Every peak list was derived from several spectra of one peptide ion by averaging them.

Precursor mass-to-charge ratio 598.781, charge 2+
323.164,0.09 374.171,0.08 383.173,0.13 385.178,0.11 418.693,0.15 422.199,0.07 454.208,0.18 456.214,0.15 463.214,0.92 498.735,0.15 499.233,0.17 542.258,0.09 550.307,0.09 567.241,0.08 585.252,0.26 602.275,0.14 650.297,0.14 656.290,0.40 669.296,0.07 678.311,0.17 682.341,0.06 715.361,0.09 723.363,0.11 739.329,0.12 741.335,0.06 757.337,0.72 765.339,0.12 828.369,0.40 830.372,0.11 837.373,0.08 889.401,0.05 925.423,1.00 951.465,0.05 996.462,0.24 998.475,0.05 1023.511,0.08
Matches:
1. EAAPATAEAHSAA (0.99)
Modified residues: none; Elemental formula: C49H77N15O20; Monoisotopic mass: 1195.5469 Da; Explained intensity: 72%; Bonds covered: 8 of 12; Order not shown by the fragments: E1-A2, H10-A13
Matched peaks: 925.423 = y10, 463.214 = y10 2+, 757.337 = y8, 828.369 = y9, 656.290 = y7, 585.252 = y6, 996.462 = y11, 454.208 = y10-H2O 2+, 499.233 = y11 2+ isotope, 498.735 = y11 2+, 456.214 = y5, 739.329 = y8-H2O, 385.178 = y4, 567.241 = y6-H2O, 422.199 = b5-H2O, 741.335 = b8

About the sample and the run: Organism(s): Zea mays. Fragmentation was done with CID.